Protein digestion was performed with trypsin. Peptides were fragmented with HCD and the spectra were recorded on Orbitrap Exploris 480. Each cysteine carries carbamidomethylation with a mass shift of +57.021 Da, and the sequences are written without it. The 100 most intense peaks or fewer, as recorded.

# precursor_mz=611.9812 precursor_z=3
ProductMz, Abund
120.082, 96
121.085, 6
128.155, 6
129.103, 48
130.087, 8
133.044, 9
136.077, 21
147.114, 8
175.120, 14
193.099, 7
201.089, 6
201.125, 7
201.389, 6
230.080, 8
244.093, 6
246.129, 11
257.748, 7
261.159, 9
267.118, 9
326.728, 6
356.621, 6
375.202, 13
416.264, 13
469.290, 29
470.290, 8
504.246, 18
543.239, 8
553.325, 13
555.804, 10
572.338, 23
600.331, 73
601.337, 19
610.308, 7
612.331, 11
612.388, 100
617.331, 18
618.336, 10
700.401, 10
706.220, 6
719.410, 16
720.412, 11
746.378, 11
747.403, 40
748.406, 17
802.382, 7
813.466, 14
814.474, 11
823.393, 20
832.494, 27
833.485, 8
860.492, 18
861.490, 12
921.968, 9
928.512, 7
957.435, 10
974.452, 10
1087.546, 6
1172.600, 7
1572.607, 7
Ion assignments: 147.11 is y1 +K; 261.16 is y2 +N; 375.20 is y3 +N; 504.25 is y4 +E; 617.33 is y5 +I; 746.38 is y6 +E; 974.45 is y8 +NN; 1087.55 is y9 +L; 469.29 is b4; 600.33 is b5 +M; 747.40 is b6 +F; 860.49 is b7 +L; 129.10 is y1-H2O; 130.09 is y1-NH3; 957.44 is y8-NH3; 572.34 is a5; 719.41 is a6; 832.49 is a7; 244.09 is int. NE; 120.08 is immonium F; 121.09 is immonium F isotope; 470.29 is b4 isotope; 601.34 is b5 isotope; 618.34 is y5 isotope; 720.41 is a6 isotope; 748.41 is b6 isotope; 861.49 is b7 isotope
Call: RVVNMFLNNEIENNK - 99%
Mods: none
Theoretical neutral mass: 1832.9203 Da
Error: +0.8 ppm
Explained intensity: 59%
Bonds covered: 10 of 14